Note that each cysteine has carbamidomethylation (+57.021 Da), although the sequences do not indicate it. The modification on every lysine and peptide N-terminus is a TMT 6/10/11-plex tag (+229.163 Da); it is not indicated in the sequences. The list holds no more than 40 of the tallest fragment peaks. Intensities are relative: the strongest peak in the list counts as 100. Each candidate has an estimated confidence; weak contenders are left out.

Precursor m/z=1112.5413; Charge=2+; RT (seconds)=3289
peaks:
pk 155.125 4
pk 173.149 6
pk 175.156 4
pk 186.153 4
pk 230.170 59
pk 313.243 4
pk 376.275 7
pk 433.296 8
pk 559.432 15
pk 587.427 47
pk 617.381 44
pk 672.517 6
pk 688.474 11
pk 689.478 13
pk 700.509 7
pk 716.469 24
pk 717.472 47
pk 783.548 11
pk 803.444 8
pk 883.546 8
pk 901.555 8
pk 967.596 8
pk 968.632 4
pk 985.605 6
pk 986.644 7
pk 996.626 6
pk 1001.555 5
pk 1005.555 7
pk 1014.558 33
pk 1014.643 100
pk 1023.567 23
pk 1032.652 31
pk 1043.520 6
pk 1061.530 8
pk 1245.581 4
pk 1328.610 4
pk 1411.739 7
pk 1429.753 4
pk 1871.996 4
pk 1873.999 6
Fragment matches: {"376.275": "y1", "433.296": "y2", "617.381": "y4", "803.444": "y6", "1061.530": "y8", "587.427": "b1", "700.509": "b2", "1043.520": "y8-H2O", "1245.581": "y10-H3PO4", "783.548": "b3-H3PO4", "559.432": "a1", "672.517": "a2", "230.170": "tag ion"}
Proposed sequence: KLT[Phospho]S[Phospho]DEEGEPSGK (confidence 0.99)
Chemical formula: C80[13C]12H155N18[15N]3O37P2
Theoretical neutral mass: 2223.0682 Da
Mass error: -0.1 ppm
Intensity explained: 37%
Cleavages seen: 7 of 12
Order taken from the database: T3-D5, G8-E9, P10-S11

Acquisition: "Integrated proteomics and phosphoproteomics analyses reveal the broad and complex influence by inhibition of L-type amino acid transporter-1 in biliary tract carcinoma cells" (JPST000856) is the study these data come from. The analysed material came from Homo sapiens. Proteins were proteolysed with trypsin. The mass spectrometer was Q Exactive.